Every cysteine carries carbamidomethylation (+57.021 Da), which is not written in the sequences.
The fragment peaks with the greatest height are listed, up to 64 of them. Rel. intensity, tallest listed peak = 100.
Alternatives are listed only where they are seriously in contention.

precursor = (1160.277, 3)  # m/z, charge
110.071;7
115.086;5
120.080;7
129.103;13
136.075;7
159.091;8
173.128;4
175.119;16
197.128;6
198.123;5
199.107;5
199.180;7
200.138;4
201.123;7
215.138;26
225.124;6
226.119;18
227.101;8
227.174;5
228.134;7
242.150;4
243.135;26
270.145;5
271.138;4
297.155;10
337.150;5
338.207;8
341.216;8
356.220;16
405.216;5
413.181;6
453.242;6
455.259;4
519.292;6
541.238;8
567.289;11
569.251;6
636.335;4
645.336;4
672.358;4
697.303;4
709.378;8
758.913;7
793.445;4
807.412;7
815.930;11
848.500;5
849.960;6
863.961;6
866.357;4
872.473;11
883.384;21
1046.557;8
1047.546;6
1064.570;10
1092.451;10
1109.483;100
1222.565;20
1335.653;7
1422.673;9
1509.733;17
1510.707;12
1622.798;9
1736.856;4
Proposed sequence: EILLKNHSEPQAGVNLLLSSLIPEWQSCFR, 0.99
Elemental formula: C156H248N42O46S | Calculated mass: 3477.8079 Da | Intensity explained: 86%
Assigned peaks:
m/z 110.07: imm H
m/z 120.08: imm F
m/z 159.09: imm W
m/z 173.13: internal LS-CO
m/z 175.12: y1
m/z 198.12: internal PQ-CO
m/z 199.11: internal EP-CO
m/z 199.18: internal IL-CO
m/z 200.14: internal NL-CO
m/z 201.12: internal LS
m/z 215.14: a2
m/z 225.12: b2-H2O
m/z 226.12: internal PQ
m/z 227.10: internal EP
m/z 227.17: internal IL
m/z 228.13: internal NL
m/z 243.14: b2
m/z 271.14: internal GVN
m/z 297.16: internal PQA
m/z 338.21: b3-H2O
m/z 341.22: internal NLL
m/z 356.22: b3
m/z 413.18: internal PEW
m/z 453.24: internal PQAGV
m/z 541.24: internal PEWQ
m/z 567.29: internal PQAGVN
m/z 569.25: y4
m/z 636.34: b11-H2O++
m/z 645.34: b11++
m/z 672.36: b12-NH3++
m/z 697.30: y5
m/z 709.38: b13++
m/z 758.91: b14++
m/z 807.41: b15-NH3++
m/z 815.93: b15++
m/z 848.50: b7
m/z 863.96: b16-NH3++
m/z 866.36: y6-NH3
m/z 872.47: b16++
m/z 883.38: y6
m/z 1046.56: b9-H2O
m/z 1047.55: b9-NH3
m/z 1064.57: b9
m/z 1092.45: y8-NH3
m/z 1109.48: y8
m/z 1222.57: y9
m/z 1335.65: y10
m/z 1422.67: y11
m/z 1509.73: y12
m/z 1622.80: y13

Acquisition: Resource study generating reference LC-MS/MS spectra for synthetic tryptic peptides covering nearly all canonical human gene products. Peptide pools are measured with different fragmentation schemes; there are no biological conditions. Sample details: run type: standard. Tandem mass spectra were obtained by HCD. These are synthetic peptides, not a digest.